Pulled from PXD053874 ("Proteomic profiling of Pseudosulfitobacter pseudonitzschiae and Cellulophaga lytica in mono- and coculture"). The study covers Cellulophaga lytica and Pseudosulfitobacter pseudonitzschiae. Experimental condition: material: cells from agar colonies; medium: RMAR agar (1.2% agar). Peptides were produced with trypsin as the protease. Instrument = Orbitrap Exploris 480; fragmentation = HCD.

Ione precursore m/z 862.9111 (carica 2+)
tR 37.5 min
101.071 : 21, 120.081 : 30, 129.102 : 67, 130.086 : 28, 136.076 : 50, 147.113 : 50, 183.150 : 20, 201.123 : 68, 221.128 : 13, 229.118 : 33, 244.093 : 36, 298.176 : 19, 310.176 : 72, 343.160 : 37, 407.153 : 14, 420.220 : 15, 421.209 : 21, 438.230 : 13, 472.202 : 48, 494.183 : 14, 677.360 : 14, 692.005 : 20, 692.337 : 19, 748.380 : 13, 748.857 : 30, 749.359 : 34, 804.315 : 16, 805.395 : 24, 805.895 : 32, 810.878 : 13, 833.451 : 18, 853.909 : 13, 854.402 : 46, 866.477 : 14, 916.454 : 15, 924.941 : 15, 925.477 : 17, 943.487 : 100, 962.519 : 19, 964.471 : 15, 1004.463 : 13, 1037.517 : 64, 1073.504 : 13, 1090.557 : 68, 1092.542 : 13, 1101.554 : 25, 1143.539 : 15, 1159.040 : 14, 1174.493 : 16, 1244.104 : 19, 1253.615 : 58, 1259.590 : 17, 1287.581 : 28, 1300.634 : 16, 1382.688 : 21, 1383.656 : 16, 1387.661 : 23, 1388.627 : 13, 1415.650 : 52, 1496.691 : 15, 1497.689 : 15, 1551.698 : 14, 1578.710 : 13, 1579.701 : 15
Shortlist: unknown
Measured neutral mass: 1723.808 Da